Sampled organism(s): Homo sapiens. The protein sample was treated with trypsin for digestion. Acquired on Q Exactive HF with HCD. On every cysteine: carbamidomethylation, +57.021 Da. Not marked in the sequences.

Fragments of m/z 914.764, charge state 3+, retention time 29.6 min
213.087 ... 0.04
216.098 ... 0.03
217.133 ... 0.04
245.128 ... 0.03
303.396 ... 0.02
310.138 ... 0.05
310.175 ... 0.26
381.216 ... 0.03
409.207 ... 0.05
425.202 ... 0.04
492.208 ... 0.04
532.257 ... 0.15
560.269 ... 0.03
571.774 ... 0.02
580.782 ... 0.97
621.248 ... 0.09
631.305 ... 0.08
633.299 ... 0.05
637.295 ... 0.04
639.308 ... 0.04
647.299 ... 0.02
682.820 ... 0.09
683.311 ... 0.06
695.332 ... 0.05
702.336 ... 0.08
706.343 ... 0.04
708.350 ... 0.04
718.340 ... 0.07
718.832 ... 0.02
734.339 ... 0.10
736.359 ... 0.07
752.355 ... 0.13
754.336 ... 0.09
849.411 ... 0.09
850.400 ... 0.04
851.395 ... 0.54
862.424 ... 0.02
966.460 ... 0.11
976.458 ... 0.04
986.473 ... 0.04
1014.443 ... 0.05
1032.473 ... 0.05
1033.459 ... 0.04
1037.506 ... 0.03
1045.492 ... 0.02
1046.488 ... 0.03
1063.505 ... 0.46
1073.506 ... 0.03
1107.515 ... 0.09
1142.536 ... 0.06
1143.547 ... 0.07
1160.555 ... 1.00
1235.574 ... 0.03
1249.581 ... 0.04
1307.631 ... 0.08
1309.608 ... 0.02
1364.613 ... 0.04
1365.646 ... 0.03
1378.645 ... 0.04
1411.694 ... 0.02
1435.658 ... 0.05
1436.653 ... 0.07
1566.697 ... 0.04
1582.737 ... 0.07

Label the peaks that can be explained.
  310.175 y(2)+
  425.202 y(3)+
  695.332 y(6)+
  752.355 y(7)+
  966.460 y(9)+
  1063.505 y(10)+
  532.257 y(10)++
  1160.555 y(11)+
  580.782 y(11)++
  1307.631 y(12)+
  1378.645 y(13)+
  492.208 b(4)+
  621.248 b(5)+
  734.339 b(6)+
  862.424 b(7)+
  976.458 b(8)+
  1107.515 b(9)+
  647.299 b(10)++
  1364.613 b(11)+
  682.820 b(11)++
  1435.658 b(12)+
  718.340 b(12)++
  1582.737 b(13)+
  1045.492 y(10)-H2O+
  1046.488 y(10)-NH3+
  1142.536 y(11)-H2O+
  1143.547 y(11)-NH3+
  571.774 y(11)-H2O++
  706.343 a(6)+
  213.087 int. PD
  216.098 int. SQ
  217.133 int. FP-CO
  245.128 int. FP
  310.138 int. PPD
  409.207 int. PPDV
  1436.653 b(12)+ isotope

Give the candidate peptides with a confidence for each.
1. FSQEEIKNMWAAFPPDVGGNVDYK | near certain, 99%

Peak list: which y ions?
y2, y3, y6, y7, y9, y10, y11, y12 and y13.

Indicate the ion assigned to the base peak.
m/z 1160.555 corresponds to y(11)+, i.e. the last 11 residues (PPDVGGNVDYK), charge 1+.